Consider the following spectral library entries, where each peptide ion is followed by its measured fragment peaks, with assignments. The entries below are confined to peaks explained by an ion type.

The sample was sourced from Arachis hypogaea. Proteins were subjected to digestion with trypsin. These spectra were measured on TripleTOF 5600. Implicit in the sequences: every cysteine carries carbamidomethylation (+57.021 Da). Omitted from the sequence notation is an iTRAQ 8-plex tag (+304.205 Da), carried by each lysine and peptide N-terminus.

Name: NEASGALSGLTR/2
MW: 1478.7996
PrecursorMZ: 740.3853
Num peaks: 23
175.120 3 y1+
259.147 2 y2-NH3+
305.210 1 intact tag
419.248 4 b1+
446.268 2 y4+
520.300 2 a2+
533.302 2 y5+
548.293 2 b2+
619.334 4 b3+
628.398 2 y6-H2O+
717.431 1 y7+
763.389 1 b5+
834.442 2 b6+
861.495 3 y9+
932.516 2 y10+
947.517 1 b7+
1034.568 1 b8+
1043.557 2 y11-H2O+
1061.545 2 y11+
1091.567 2 b9+
1176.642 2 a10+
1204.639 1 b10+
1479.797 100 prec+
Estimated confidence: 99%